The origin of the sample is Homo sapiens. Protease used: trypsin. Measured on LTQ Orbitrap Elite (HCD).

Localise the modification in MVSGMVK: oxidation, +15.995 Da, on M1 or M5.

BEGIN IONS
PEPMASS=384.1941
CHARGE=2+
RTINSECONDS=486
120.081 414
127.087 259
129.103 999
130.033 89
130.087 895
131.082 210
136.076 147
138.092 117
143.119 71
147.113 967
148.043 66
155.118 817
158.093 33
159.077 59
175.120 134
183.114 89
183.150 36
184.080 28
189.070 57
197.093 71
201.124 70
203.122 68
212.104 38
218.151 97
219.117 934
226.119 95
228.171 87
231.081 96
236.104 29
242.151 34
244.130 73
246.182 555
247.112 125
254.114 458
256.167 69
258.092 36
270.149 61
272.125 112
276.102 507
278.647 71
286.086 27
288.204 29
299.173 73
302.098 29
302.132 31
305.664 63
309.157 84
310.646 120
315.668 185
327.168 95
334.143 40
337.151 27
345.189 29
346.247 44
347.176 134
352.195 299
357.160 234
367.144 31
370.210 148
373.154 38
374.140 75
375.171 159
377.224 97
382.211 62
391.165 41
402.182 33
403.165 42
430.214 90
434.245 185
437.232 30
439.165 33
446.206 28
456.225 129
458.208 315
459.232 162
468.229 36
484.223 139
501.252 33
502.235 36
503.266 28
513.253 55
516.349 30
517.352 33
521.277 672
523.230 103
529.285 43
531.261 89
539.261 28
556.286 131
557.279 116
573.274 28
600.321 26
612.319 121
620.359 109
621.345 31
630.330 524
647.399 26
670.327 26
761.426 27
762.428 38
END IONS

M1 fits b2 at 247.112, y4 at 434.245 and y5 at 521.277; the alternative, M5, fails to. With the modification at M1, the peptide reads M[Oxidation]VSGMVK.

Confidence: confident
Peak identities:
y1-H2O	129.103
y1-NH3	130.087
y1	147.113
b2-CH4SO	183.114
a2	219.117
int(VSG-H2O)	226.119
y2-H2O	228.171
int(VSG)	244.130
y2	246.182
b2	247.112
int(SGM-H2O)	258.092
int(SGM)	276.102
b4-CH4SO	327.168
b3	334.143
precursor-CH4SO++	352.195
b4-H2O	373.154
int(VSGM)	375.171
y3	377.224
b4	391.165
y4	434.245
b5-CH4SO	458.208
y5-H2O	503.266
y5	521.277
b6-CH4SO	557.279